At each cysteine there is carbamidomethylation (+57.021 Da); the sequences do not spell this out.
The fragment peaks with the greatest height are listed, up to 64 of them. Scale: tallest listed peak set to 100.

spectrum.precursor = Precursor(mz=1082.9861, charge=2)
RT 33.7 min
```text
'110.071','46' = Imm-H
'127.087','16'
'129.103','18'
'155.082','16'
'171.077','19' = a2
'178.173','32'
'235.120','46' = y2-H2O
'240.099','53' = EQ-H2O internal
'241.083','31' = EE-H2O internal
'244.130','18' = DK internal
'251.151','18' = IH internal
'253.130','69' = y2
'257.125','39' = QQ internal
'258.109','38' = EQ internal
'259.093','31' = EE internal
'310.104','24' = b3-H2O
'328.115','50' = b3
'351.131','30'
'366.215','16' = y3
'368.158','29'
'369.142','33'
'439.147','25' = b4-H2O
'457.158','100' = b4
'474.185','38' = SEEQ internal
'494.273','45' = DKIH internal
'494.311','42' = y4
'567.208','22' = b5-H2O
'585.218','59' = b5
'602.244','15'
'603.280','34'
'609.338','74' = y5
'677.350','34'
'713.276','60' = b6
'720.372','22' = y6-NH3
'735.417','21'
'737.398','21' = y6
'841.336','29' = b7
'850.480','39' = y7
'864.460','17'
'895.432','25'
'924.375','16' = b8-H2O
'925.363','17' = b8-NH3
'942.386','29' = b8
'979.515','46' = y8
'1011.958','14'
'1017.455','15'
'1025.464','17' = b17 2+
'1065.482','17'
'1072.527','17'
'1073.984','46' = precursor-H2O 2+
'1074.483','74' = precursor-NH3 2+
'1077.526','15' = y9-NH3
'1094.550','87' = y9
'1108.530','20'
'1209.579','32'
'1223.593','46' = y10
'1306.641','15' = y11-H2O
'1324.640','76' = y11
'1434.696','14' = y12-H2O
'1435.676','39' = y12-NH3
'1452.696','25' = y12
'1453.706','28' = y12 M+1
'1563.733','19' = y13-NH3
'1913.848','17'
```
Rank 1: [Gln->pyro-Glu]-QSEEQQQTEDELQDKIHP (prob. 99%)
Modifications: cyclisation to pyroglutamate on the N-terminus | Elemental formula: C89H137N25O38 | Mass error: +0.9 ppm | Bonds covered: 15 of 17 | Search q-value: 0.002 | Protein: Beta-casein (CSN2, P02666) | Position in protein: 49-66 | Organism: Bos taurus | Stretches of unproven order: Q1-E3

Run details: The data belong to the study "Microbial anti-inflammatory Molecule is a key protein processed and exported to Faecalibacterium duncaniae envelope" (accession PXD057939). This sample is of Faecalibacterium duncaniae origin. Conditions of this sample: strain: A2-165; medium: BHIS-GAC (brain heart infusion, yeast extract, glucose, acetate, cysteine); material: culture supernatant; extract: Oasis HLB solid-phase extraction, 10 kDa filtrate (peptides); time: 25 h (late stationary phase). Data were acquired on peptides that had not been treated with a protease. Data were collected with HCD fragmentation on Orbitrap Fusion Lumos.